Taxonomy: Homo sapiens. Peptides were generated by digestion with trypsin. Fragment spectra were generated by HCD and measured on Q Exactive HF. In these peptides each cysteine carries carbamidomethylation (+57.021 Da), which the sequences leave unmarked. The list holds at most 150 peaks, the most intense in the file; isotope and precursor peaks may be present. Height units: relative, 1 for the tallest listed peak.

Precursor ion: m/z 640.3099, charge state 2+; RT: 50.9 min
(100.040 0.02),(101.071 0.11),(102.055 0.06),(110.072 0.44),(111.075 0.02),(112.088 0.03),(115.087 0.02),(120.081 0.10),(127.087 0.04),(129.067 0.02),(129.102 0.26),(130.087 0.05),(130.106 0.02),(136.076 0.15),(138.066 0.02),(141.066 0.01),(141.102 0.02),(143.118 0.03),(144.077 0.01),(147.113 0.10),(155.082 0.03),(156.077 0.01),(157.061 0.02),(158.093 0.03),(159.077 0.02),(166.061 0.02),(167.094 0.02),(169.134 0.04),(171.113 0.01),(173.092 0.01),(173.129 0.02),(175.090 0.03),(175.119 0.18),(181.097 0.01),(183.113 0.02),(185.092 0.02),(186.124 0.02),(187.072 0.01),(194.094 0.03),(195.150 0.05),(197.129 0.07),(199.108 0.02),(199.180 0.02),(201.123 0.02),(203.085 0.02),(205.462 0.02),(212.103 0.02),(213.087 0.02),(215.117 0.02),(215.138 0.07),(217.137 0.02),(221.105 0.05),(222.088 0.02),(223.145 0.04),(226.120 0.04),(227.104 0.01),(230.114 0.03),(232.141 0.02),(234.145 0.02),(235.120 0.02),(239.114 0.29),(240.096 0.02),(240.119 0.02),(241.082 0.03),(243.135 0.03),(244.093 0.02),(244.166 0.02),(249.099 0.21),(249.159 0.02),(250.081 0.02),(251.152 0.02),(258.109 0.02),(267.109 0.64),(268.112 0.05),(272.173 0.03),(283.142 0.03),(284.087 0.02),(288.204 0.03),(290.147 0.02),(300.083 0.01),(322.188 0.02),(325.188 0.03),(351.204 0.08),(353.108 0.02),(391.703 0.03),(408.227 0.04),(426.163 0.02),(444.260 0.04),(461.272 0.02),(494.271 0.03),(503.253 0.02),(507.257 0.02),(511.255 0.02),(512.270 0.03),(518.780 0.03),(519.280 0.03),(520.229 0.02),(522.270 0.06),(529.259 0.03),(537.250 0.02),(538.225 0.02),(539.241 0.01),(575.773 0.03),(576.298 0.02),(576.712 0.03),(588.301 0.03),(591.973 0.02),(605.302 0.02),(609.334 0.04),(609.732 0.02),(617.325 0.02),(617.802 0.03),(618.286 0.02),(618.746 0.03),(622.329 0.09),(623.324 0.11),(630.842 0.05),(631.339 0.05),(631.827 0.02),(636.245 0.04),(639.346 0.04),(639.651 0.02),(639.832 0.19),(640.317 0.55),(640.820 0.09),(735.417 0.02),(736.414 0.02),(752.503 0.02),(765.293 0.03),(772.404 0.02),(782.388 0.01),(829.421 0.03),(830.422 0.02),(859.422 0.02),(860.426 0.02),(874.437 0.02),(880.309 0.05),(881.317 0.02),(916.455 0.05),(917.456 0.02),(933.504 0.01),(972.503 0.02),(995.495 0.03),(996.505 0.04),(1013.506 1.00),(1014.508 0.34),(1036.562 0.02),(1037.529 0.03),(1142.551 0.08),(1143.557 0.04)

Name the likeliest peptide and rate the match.
HEPSGYSTVFR
Reliability: firm

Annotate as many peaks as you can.
102.055: immonium E, 110.072: immonium H, 111.075: immonium H 13C, 112.088: immonium R-NH3, 120.081: immonium F, 136.076: immonium Y, 158.093: y1-NH3, 173.129: internal TV-CO, 175.119: y1, 183.113: internal TV-H2O, 185.092: internal PS, 199.108: internal EP-CO, 201.123: internal TV, 227.104: internal EP, 239.114: a2, 240.119: a2 13C, 249.099: b2-H2O, 267.109: b2, 268.112: b2 13C, 322.188: y2, 507.257: y9++, 609.334: y5, 772.404: y6, 829.421: y7, 830.422: y7 13C, 916.455: y8, 917.456: y8 13C, 995.495: y9-H2O, 996.505: y9-H2O 13C, 1013.506: y9, 1014.508: y9 13C, 1142.551: y10, 1143.557: y10 13C

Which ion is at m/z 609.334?
It is y5 at m/z 609.334: the last 5 residues (STVFR), charge 1+.

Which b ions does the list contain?
b2.